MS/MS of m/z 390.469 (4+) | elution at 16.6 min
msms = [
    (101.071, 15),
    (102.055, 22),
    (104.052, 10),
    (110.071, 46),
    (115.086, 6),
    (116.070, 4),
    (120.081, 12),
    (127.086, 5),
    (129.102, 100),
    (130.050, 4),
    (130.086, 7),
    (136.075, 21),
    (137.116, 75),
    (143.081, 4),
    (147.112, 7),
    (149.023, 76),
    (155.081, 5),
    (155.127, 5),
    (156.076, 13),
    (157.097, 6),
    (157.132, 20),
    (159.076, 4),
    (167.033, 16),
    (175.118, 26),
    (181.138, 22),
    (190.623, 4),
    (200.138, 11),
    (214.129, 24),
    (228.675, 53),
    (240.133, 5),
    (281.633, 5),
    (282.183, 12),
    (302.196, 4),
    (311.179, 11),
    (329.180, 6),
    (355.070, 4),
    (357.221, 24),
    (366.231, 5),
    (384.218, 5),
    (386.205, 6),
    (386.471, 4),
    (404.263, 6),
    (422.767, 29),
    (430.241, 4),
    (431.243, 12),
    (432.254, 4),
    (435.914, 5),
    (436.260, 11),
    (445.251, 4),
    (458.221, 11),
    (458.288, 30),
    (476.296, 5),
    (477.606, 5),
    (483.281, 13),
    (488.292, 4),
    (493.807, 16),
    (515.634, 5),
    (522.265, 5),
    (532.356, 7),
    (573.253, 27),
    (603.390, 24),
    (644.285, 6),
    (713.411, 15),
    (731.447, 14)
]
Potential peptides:
* KAEEDAALQAKKTR - 99%
Modified residues: none
Elemental formula: C65H115N21O23
Share of listed intensity explained: 31%
Protein: Treacle protein (TCOF1, Q13428)
Position in protein: 64-77
Taxon: Homo sapiens
Residues the ladder does not order: K1-A2, K12-T13
Ion assignments: 458.29 y8^2, 422.77 y7^2, 573.25 b5, 175.12 y1, 603.39 y5, 357.22 y6-H2O^2, 102.06 imm. E, 493.81 y9^2, 101.07 imm. Q, 731.45 y6, 282.18 y7^3, 200.14 b2, 458.22 b4, 532.36 y4, 404.26 y3, 386.21 precursor-NH3^4, 329.18 b3, 644.29 b6, 366.23 y6^2, 302.20 y5^2

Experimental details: The specimen is from Homo sapiens. Sample details: material: cell lysate; method: SILAC, Q Exactive; silac pair: MCF-10A vs MCF-7. Digested with trypsin. Method used for fragmentation: HCD.